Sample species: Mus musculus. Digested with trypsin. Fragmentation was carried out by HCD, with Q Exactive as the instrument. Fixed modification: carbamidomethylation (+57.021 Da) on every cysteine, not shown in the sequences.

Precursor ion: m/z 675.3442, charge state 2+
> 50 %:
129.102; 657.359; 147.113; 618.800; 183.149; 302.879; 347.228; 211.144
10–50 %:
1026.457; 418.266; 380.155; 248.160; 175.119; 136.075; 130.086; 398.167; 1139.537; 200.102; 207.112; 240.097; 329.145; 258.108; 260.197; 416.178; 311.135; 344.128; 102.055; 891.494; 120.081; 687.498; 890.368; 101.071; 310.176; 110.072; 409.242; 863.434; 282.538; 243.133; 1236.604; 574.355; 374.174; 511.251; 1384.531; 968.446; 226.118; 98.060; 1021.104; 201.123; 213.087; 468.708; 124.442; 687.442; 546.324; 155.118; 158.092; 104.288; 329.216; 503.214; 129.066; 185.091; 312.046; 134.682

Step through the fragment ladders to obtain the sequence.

The precursor's neutral mass is 1348.674 Da, given m/z 675.3442 and charge 2+.

y series, read from the C-terminus, starting from water plus a proton (19.018):
y1 147.113: +128.095 = K
y2 248.160: +101.047 = T
y3 347.228: +99.068 = V
y5 574.355: +227.127 = possibly A + R, or L/I + N, or Q + V
y7 863.434: +289.079 = possibly C(+57.02) + E
y8 1026.457: +163.023 = M(+31.99)
y9 1139.537: +113.080 = L/I
y10 1236.604: +97.067 = P
From the last y ion to the whole peptide (MH+): 113.08 = L/I

That gives LPLM(diox)(289.079 Da)(227.127 Da)VTK; these steps do not settle the rest. Each L may be isoleucine.

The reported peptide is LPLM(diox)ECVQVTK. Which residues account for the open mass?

The gap of 289.079 is EC(cam), calculated 289.073.
The gap of 227.127 is VQ, calculated 227.127.
Calculated mass 1348.673 Da; observed 1348.674 Da.

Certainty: 90%
Peak labels: {"147.113": "y_1", "248.160": "y_2", "347.228": "y_3", "574.355": "y_5", "863.434": "y_7", "1026.457": "y_8", "1139.537": "y_9", "1236.604": "y_10", "618.800": "y_10++", "211.144": "b_2", "129.102": "y_1-H2O", "130.086": "y_1-NH3", "329.216": "y_3-H2O", "183.149": "a_2", "374.174": "PLM(diox) internal", "503.214": "PLM(diox)E internal", "101.071": "imm(Q)", "102.055": "imm(E)"}